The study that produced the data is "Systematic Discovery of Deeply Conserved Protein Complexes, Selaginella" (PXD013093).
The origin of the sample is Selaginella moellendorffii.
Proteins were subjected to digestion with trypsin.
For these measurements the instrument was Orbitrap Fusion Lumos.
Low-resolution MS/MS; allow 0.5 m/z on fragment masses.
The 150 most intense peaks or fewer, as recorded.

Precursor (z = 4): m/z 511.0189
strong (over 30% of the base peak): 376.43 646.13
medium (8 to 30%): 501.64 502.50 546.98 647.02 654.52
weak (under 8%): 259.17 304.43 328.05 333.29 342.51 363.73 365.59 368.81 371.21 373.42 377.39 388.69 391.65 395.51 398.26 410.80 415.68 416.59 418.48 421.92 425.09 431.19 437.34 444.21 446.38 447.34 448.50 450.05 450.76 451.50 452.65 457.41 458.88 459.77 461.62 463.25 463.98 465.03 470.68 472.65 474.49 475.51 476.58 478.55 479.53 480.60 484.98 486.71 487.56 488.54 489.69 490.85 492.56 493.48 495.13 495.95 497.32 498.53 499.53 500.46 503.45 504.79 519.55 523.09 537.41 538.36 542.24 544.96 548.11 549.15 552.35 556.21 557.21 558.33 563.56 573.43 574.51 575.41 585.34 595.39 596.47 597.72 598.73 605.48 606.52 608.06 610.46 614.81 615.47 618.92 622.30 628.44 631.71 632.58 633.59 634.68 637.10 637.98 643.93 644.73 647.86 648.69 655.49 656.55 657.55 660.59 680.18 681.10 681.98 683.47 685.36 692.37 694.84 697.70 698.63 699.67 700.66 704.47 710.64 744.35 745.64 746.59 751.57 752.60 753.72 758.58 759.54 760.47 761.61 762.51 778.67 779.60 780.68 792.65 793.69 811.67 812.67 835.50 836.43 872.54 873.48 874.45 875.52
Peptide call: TPHESMASRPPVPPAIPEK
Posterior probability: 99%
Modifications: none; Molecular formula: C90H145N25O27S; Precursor mass error: +0.1 ppm; Matched intensity: 50%; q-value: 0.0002; Source protein: ATP synthase F1 complex delta/epsilon subunit N-terminal domain-containing protein (SELMODRAFT_166842, D8R026); Organism: Selaginella moellendorffii; Order not shown by the fragments: T1-M6, S8-R9, P10-V12, P14-A15, I16-K19
Ion assignments: b12^2 at 646.13, y7^2 at 376.43, y6 at 654.52, y13^2 at 680.18, y6 isotope at 655.49, y7 at 751.57, y12^2 at 644.73, b15^2 at 778.67, b9^2 at 499.53, y7 isotope at 752.60